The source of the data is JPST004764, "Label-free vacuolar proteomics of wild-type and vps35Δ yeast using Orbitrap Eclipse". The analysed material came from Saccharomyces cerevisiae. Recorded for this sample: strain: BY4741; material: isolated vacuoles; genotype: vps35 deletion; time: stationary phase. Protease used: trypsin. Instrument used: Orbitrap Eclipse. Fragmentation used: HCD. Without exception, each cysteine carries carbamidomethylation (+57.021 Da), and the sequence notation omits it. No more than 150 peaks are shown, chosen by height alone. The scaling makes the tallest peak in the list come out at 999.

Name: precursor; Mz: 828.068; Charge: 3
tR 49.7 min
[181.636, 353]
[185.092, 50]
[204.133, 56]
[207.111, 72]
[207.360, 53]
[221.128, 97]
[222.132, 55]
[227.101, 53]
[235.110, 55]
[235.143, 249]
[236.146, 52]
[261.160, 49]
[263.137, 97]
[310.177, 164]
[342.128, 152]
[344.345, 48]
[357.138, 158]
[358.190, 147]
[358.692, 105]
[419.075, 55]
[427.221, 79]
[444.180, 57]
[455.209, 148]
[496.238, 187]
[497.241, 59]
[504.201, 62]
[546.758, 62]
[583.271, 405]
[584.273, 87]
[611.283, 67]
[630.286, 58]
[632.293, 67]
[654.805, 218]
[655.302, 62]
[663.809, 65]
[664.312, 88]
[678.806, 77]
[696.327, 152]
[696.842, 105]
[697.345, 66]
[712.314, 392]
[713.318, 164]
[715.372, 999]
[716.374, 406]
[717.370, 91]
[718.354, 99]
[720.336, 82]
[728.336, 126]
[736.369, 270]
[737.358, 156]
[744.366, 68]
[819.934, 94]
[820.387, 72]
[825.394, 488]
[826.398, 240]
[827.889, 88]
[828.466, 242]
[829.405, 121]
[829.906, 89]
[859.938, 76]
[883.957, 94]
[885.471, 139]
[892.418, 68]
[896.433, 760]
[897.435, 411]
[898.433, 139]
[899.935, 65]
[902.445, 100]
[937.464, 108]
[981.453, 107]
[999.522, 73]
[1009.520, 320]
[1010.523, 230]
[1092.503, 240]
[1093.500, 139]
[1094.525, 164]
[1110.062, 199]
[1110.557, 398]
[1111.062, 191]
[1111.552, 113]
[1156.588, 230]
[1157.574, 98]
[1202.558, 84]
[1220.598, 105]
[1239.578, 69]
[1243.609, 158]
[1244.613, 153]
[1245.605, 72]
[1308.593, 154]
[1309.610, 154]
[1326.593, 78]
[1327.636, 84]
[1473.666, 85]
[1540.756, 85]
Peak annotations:
y2: 310.177
y4: 496.238
y5: 583.271
y6: 712.314
y7: 825.394
y8: 896.433
y9: 1009.520
y10: 1156.588
y11: 1243.609
b7: 736.369
b11: 1092.503
b11^2: 546.758
b12: 1239.578
b13: 1326.593
b13^2: 663.809
b14: 1473.666
y13-H2O^2: 744.366
b7-H2O: 718.354
b9-H2O: 902.445
b12-H2O^2: 611.283
b13-H2O: 1308.593
b13-H2O^2: 654.805
b14-H2O^2: 728.336
b16-H2O^2: 820.387
int. SP: 185.092
int. FL: 261.160
int. PSGD: 357.138
y4 13C: 497.241
y5 13C: 584.273
b13-H2O^2 13C: 655.302
b13^2 13C: 664.312
y6 13C: 713.318
y7 13C: 826.398
y8 13C: 897.435
y8 13C2: 898.433
y9 13C: 1010.523
b11 13C: 1093.500
y11 13C: 1244.613
Shortlist:
* VVHQQGSPSGDFSFLALESGEYK | confident, 99%
Molecular formula: C111H164N28O37
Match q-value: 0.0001
Species: Saccharomyces cerevisiae